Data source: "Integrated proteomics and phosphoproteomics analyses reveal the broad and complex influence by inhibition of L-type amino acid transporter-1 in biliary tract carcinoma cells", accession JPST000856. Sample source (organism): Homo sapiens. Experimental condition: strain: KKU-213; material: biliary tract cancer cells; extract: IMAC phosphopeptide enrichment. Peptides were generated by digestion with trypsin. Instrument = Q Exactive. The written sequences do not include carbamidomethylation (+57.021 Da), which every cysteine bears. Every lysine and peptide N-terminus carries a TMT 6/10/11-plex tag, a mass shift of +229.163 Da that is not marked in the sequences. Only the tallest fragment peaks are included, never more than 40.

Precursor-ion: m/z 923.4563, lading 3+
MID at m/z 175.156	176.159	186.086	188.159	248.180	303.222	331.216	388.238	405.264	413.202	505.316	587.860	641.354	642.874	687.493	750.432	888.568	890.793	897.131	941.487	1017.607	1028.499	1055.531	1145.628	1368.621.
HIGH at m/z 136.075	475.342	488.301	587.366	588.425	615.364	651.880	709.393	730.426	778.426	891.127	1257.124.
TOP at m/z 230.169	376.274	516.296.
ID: TGQVYYNT(+79.97)DDEREGGSVLVK (near certain, 99%)
Chemical formula: C111[13C]8H189N28[15N]2O43P
Theoretical neutral mass: 2767.3472 Da
Share of listed intensity explained: 82%
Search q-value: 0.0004
Source protein: Grainyhead-like protein 2 homolog (GRHL2, Q6ISB3)
Protein positions: 493-512
Species: Homo sapiens
Neutral mass: 2767.347 Da
Ions assigned:
136.08,imm Y
186.09,GQ internal
230.17,tag ion
303.22,a1+
331.22,b1+
376.27,y1+
388.24,b2+
475.34,y2+
488.30,a3+
516.30,b3+
587.37,a4+
588.43,y3+
615.36,b4+
642.87,y10-H2O++
651.88,y10++
687.49,y4+
709.39,y11++
750.43,a5+
778.43,b5+
888.57,y7+
890.79,precursor-H3PO4+++
891.13,precursor-H3PO4+++ isotope
941.49,b6+
1017.61,y8+
1028.50,y16-H3PO4++
1055.53,b7+
1368.62,b10-H3PO4+